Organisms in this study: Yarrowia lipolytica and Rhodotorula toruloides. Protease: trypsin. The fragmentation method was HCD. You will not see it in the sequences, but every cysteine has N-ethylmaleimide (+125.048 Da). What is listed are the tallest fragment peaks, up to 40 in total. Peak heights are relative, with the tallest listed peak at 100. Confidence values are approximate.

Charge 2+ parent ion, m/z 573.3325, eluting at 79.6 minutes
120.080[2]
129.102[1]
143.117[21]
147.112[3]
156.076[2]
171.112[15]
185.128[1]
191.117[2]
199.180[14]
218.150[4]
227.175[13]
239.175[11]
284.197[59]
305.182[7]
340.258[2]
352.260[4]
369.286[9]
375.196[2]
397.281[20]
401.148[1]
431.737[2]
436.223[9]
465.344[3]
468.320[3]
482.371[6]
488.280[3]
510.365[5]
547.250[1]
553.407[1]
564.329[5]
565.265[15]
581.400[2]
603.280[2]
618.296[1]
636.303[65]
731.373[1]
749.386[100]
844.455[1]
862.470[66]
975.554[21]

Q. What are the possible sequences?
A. {"GLLLLAEMSAK": 0.99}

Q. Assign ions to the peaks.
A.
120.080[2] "n/a"
129.102[1] "y1-H2O"
143.117[21] "a2"
147.112[3] "y1"
156.076[2] "n/a"
171.112[15] "b2"
185.128[1] "int(LA)"
191.117[2] "n/a"
199.180[14] "int(LL-CO)"
218.150[4] "y2"
227.175[13] "int(LL)"
239.175[11] "n/a"
284.197[59] "b3"
305.182[7] "y3"
340.258[2] "int(LLL)"
352.260[4] "n/a"
369.286[9] "a4"
375.196[2] "y7++"
397.281[20] "b4"
401.148[1] "n/a"
431.737[2] "y8++"
436.223[9] "y4"
465.344[3] "n/a"
468.320[3] "n/a"
482.371[6] "a5"
488.280[3] "y9++"
510.365[5] "b5"
547.250[1] "y5-H2O"
553.407[1] "a6"
564.329[5] "precursor-H2O++"
565.265[15] "y5"
581.400[2] "b6"
603.280[2] "n/a"
618.296[1] "y6-H2O"
636.303[65] "y6"
731.373[1] "y7-H2O"
749.386[100] "y7"
844.455[1] "y8-H2O"
862.470[66] "y8"
975.554[21] "y9"

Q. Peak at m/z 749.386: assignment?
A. Identity of m/z 749.386: y7 - the last 7 residues (LAEMSAK), charge 1+.

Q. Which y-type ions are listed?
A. y1, y2, y3, y4, y5, y6, y7, y8 and y9.

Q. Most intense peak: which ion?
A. The annotation at m/z 749.386 is y7, which stands for the last 7 residues (LAEMSAK), charge 1+.